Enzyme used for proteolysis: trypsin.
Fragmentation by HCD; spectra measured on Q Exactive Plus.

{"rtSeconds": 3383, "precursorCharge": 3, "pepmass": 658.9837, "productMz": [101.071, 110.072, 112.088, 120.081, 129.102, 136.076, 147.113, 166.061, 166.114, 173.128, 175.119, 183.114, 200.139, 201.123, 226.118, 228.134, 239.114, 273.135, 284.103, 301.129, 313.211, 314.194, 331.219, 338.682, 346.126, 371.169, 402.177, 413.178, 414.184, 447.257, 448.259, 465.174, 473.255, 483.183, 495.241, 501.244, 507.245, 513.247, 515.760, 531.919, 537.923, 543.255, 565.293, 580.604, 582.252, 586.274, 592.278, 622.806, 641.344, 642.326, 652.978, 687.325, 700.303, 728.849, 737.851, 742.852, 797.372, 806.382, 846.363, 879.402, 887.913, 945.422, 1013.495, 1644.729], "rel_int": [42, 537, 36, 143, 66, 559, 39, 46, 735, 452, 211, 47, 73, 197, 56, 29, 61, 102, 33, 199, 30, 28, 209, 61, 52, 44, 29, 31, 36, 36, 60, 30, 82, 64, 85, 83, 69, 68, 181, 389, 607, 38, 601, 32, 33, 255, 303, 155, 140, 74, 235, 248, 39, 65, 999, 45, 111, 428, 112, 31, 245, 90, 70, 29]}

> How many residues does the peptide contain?
It contains 16 residues.

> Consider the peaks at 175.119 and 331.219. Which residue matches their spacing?
The residue mass of arginine (R) is 156.101, which matches the gap of 156.100.

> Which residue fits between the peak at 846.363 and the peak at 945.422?
The interval measures 99.059 and matches valine (V), residue mass 99.068.

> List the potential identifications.
SLYHTEDVPQEMVDRR [very high]

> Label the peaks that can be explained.
175.119 y1 +R, 331.219 y2 +R, 166.114 y2++, 338.682 y5++ +MVD, 515.760 y8++ +PQE, 565.293 y9++ +V, 622.806 y10++ +D, 687.325 y11++ +E, 737.851 y12++ +T, 806.382 y13++ +H, 537.923 y13+++, 887.913 y14++ +Y, 592.278 y14+++, 201.123 b2 +SL, 501.244 b4 +YH, 846.363 b7 +TED, 945.422 b8 +V, 1644.729 b14, 313.211 y2-H2O, 314.194 y2-NH3, 507.245 y8-NH3++, 728.849 y12-H2O++, 797.372 y13-H2O++, 879.402 y14-NH3++, 183.114 b2-H2O, 173.128 a2, 652.978 parent-H2O+++, 226.118 PQ internal, 239.114 HT internal, 273.135 YH-CO internal, 301.129 YH internal, 346.126 TED internal, 402.177 YHT internal, 483.183 HTED internal, 101.071 imm Q, 110.072 imm H, 112.088 imm R-NH3, 136.076 imm Y